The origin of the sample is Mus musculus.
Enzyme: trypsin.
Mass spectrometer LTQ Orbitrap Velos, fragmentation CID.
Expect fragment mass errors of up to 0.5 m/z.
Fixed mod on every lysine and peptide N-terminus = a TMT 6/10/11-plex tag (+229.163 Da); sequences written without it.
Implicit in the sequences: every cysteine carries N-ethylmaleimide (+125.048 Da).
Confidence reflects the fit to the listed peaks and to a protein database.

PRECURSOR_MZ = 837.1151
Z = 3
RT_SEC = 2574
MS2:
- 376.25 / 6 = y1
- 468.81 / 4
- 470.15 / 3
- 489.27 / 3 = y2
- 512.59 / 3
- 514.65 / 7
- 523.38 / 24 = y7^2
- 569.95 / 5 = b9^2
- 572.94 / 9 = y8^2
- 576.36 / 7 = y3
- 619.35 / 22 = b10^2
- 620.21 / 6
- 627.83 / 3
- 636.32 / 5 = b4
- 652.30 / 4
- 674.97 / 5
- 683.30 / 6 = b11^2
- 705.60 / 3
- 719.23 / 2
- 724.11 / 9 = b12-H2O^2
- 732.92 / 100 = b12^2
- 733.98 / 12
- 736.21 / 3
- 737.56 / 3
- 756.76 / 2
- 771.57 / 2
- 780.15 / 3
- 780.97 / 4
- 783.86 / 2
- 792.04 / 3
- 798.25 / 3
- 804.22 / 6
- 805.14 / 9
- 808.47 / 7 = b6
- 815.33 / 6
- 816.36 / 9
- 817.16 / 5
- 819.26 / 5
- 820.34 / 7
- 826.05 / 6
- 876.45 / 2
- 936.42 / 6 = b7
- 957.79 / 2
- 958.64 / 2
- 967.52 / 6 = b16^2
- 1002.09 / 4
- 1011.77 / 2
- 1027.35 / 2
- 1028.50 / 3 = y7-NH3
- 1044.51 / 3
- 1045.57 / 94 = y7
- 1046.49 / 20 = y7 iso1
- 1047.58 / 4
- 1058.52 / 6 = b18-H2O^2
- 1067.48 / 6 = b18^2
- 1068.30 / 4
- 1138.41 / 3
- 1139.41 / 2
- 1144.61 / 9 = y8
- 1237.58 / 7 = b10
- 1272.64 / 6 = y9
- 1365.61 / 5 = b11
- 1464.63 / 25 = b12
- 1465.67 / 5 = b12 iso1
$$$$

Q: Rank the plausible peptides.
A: GSVYTAQSDVQVPENESIK
Estimated probability: 99%
Also possible: none close

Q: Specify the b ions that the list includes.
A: b4, b6, b7, b9, b10, b11, b12, b16 and b18.